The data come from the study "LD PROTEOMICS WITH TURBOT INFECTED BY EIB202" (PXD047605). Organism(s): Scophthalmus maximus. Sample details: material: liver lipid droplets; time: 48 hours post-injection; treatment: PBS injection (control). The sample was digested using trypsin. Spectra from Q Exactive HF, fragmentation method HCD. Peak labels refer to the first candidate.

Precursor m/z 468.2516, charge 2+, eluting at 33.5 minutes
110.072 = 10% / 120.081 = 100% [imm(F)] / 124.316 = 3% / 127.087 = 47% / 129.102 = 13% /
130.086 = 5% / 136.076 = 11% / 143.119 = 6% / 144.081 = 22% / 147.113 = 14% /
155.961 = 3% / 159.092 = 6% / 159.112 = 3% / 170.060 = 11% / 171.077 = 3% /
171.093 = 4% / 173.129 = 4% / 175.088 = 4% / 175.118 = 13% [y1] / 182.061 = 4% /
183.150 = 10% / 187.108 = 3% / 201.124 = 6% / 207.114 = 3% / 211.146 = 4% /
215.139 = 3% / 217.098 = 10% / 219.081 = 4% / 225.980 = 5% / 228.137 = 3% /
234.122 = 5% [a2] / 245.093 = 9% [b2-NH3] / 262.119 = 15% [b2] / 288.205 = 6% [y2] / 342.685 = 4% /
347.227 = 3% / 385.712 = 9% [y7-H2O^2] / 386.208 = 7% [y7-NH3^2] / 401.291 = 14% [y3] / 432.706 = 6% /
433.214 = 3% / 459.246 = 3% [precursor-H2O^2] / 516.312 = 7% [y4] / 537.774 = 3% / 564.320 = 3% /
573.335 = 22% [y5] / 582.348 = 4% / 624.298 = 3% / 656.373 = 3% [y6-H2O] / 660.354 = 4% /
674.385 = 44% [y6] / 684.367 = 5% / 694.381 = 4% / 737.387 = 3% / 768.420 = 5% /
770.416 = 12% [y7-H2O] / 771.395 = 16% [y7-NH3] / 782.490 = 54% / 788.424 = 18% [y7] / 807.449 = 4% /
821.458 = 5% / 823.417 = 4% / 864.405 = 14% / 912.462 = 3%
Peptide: FNTGDLLR (prob. 0.99)
Elemental formula: C41H66N12O13; Calculated mass: 934.4872 Da; Share of listed intensity explained: 46%; Cleavages seen: 7 of 7; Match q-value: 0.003; Precursor neutral mass: 934.489 Da; Cleavage: one end was not made by the enzyme; Order not shown by the fragments: none